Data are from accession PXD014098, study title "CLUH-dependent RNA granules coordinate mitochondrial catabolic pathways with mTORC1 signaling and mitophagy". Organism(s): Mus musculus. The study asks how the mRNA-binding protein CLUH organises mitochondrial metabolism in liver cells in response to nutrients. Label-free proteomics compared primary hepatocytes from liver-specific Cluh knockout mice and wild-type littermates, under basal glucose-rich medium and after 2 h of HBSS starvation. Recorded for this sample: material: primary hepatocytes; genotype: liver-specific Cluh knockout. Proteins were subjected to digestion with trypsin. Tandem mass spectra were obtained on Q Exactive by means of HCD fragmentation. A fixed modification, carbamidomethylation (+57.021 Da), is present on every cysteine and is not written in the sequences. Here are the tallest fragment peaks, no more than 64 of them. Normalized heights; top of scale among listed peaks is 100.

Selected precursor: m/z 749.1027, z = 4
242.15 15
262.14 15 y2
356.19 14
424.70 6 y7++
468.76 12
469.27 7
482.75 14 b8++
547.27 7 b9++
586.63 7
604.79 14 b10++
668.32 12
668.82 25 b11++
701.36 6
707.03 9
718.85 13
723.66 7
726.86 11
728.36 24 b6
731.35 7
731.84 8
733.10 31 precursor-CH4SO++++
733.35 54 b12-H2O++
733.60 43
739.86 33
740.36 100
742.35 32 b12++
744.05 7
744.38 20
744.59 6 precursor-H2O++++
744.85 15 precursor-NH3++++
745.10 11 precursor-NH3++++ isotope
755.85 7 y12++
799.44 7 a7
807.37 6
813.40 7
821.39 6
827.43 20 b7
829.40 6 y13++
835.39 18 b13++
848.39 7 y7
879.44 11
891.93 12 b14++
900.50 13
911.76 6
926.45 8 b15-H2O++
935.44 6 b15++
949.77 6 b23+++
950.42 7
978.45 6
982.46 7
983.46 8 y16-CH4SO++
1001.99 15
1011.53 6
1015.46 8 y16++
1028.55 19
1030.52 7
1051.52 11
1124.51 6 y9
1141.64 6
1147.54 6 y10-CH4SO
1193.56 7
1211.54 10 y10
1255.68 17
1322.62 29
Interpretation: VSQREQVHEDQFWLSFEGRPM[+15.9949]EDK
Match probability: 99%
Molecular formula: C130H193N37O43S | Monoisotopic mass: 2992.3774 Da | Precursor mass error: +1.4 ppm | Explained intensity: 43% | Bond coverage: 13 of 23 | Source protein: Ubiquitin-like protein ISG15 (Isg15, Q64339) | Taxon: Mus musculus | Measured neutral mass: 2992.382 Da